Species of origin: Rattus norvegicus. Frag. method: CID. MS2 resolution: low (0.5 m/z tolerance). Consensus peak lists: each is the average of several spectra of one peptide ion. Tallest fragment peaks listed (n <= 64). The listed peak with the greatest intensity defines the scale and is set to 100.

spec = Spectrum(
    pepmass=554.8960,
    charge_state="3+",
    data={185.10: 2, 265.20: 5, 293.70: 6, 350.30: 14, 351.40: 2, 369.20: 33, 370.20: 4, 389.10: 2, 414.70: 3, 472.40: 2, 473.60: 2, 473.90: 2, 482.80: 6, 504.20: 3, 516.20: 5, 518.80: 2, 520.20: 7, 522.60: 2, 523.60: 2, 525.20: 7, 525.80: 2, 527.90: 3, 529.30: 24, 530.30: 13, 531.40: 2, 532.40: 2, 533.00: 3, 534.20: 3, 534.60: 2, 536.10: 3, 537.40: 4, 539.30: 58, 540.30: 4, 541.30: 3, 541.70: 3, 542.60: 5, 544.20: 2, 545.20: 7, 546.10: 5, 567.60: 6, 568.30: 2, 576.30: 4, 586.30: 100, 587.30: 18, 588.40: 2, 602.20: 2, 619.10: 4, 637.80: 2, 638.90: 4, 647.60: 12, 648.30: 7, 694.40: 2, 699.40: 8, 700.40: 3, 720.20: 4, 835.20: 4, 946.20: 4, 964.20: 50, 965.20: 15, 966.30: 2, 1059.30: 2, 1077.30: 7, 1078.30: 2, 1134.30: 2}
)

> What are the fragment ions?
y(5) 586.30, b(9)²⁺ 539.30, b(8) 964.20, y(3) 369.20, y(4) 529.30, y(5) isotope 587.30, b(8) isotope 965.20, y(6)²⁺ 350.30, b(11)²⁺ 647.60, y(6) 699.40, b(8)²⁺ 482.80, y(5)²⁺ 293.70, y(4)²⁺ 265.20, y(3) isotope 370.20, b(7) 835.20, b(6) 720.20, y(6) isotope 700.40, b(4) 504.20, y(7)²⁺ 414.70, y(12)²⁺ 694.40, y(3)²⁺ 185.10, b(3) 389.10

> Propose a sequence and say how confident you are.
* DC(+57.02)LDDTDEIGC(+57.02)PPR (confidence 0.99)